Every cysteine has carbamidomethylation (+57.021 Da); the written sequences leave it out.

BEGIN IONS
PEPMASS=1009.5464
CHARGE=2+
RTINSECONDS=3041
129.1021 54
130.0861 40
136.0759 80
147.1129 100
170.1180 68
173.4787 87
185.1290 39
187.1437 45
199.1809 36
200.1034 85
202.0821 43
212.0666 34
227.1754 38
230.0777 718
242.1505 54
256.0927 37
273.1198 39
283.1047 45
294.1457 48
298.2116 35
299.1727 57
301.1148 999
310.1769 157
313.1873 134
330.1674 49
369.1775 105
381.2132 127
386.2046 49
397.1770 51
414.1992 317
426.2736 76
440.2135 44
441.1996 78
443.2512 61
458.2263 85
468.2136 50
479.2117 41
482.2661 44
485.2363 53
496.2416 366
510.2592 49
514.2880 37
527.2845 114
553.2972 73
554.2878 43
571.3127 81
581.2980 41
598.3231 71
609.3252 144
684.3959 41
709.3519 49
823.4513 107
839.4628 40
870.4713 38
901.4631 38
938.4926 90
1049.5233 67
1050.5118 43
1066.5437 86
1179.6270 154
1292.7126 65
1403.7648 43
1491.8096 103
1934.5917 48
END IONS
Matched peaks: y1-H2O = 129.1021 | y1-NH3 = 130.0861 | immonium Y = 136.0759 | y1 = 147.1129 | AL internal = 185.1290 | LL-CO internal = 199.1809 | AQ internal = 200.1034 | a2 = 202.0821 | b2-H2O = 212.0666 | LL internal = 227.1754 | b2 = 230.0777 | QL internal = 242.1505 | a3 = 273.1198 | b3-H2O = 283.1047 | ALL internal = 298.2116 | NAL internal = 299.1727 | b3 = 301.1148 | y2 = 310.1769 | LAQ internal = 313.1873 | DK[+86.0368] internal = 330.1674 | y3 = 381.2132 | a4 = 386.2046 | b4-NH3 = 397.1770 | b4 = 414.1992 | LLAQ internal = 426.2736 | DK[+86.0368]L internal = 443.2512 | QDK[+86.0368] internal = 458.2263 | y4-NH3 = 479.2117 | y4 = 496.2416 | b5-NH3 = 510.2592 | K[+86.0368]LDA internal = 514.2880 | b5 = 527.2845 | IQDK[+86.0368] internal = 571.3127 | b6-NH3 = 581.2980 | b6 = 598.3231 | y5 = 609.3252 | b7-NH3 = 709.3519 | y6 = 823.4513 | b8 = 839.4628 | y7 = 938.4926 | y8-NH3 = 1049.5233 | y8 = 1066.5437 | y9 = 1179.6270 | y10 = 1292.7126 | y12 = 1491.8096
Match: DNALLAQLIQDK[+86.0368]LDAYK
Probability: 90%
Competing matches: none close
PTMs: hydroxyisobutyrylation on K12; Calculated monoisotopic mass: 2017.0732 Da; Error: +2.5 ppm; Intensity explained: 84%; Bonds covered: 15 of 16; Protein match: Syntaxin-binding protein 1 (Stxbp1, O08599); Position in protein: 197-213; Protein's organism: Mus musculus; Measured neutral mass: 2017.078 Da; Order not fixed by the main ion series: D1-N2

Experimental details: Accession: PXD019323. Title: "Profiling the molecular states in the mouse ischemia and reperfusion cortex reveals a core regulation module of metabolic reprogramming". Sample from Mus musculus. The enzyme used for digestion was trypsin. For these measurements the instrument was Q Exactive Plus and fragmentation was done by HCD.